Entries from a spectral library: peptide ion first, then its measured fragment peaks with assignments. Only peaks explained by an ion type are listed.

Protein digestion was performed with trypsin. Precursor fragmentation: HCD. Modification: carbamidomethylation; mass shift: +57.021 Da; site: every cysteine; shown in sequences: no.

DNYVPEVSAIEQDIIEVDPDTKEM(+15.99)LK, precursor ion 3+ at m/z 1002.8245
<pre>
129.102 ... 5% [y(1)-H2O]
136.075 ... 23% [imm(Y)]
202.082 ... 4% [a(2)]
212.066 ... 5% [b(2)-H2O]
227.102 ... 16% [int(PE)]
230.077 ... 100% [b(2)]
263.139 ... 7% [int(YV)]
326.171 ... 11% [int(VPE)]
365.146 ... 17% [a(3)]
393.139 ... 93% [b(3)]
464.216 ... 7% [a(4)]
484.240 ... 12% [int(PEVSA)]
492.206 ... 12% [b(4)]
597.323 ... 10% [int(PEVSAI)]
765.412 ... 7% [y(6)]
977.496 ... 37% [y(8)]
1016.504 ... 4% [y(17)²⁺]
1092.524 ... 13% [y(9)]
1095.537 ... 6% [y(19)²⁺]
1145.074 ... 5% [y(20)²⁺]
1191.597 ... 8% [y(10)]
1249.120 ... 4% [y(22)-H2O²⁺]
1258.123 ... 49% [y(22)²⁺]
1320.634 ... 12% [y(11)]
1433.707 ... 9% [y(12)]
1546.799 ... 4% [y(13)]
1918.903 ... 4% [y(16)]
</pre>
Certainty: near certain, 99%

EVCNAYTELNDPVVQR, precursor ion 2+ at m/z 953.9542
<pre>
133.042 ... 16% [imm(C(cam))]
136.075 ... 12% [imm(Y)]
175.118 ... 27% [y(1)]
201.123 ... 12% [a(2)]
229.117 ... 4% [b(2)]
235.106 ... 12% [int(AY)]
275.081 ... 17% [int(CN)]
303.176 ... 15% [y(2)]
346.116 ... 19% [int(CNA)]
371.135 ... 12% [b(3)-H2O]
389.143 ... 4% [b(3)]
402.243 ... 12% [y(3)]
485.182 ... 4% [b(4)-H2O]
486.162 ... 4% [b(4)-NH3]
556.216 ... 35% [b(5)-H2O]
557.201 ... 4% [b(5)-NH3]
574.224 ... 14% [b(5)]
598.365 ... 100% [y(5)]
713.384 ... 10% [y(6)]
827.442 ... 24% [y(7)]
880.431 ... 8% [y(15)-H2O²⁺]
940.522 ... 30% [y(8)]
1051.533 ... 4% [y(9)-H2O]
1069.564 ... 28% [y(9)]
1170.611 ... 62% [y(10)]
1333.669 ... 50% [y(11)]
1404.685 ... 11% [y(12)]
1518.735 ... 12% [y(13)]
</pre>
Certainty: near certain, 99%